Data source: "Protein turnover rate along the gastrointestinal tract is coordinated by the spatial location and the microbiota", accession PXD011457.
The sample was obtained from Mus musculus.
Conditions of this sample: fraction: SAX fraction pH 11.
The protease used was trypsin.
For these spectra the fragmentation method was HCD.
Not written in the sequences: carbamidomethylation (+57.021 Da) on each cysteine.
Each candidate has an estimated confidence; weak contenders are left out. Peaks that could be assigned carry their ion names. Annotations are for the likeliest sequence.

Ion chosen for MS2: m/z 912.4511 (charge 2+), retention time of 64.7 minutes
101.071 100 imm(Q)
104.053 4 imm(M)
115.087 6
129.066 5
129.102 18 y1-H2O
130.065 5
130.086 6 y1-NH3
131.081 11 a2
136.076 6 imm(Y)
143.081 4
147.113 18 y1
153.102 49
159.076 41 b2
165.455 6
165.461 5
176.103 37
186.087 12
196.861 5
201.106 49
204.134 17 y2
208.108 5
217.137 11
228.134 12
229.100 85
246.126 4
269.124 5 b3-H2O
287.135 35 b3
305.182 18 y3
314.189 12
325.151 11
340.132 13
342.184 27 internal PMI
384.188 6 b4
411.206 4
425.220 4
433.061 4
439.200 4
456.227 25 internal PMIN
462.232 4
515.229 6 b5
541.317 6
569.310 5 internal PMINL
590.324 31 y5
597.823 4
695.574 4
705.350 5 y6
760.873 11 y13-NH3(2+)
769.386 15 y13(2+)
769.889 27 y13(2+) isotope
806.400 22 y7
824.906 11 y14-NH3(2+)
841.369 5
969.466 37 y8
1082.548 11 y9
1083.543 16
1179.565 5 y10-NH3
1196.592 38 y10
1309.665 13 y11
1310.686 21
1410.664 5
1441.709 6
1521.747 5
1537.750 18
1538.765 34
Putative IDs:
1) TGQPMINLYTDRETGK (99%)
Formula: C77H126N22O27S; Calculated monoisotopic mass: 1822.8883 Da; Precursor mass error: -0.4 ppm; Bond coverage: 13 of 15; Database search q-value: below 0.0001; Residues whose order the peaks leave open: T1-G2, R12-E13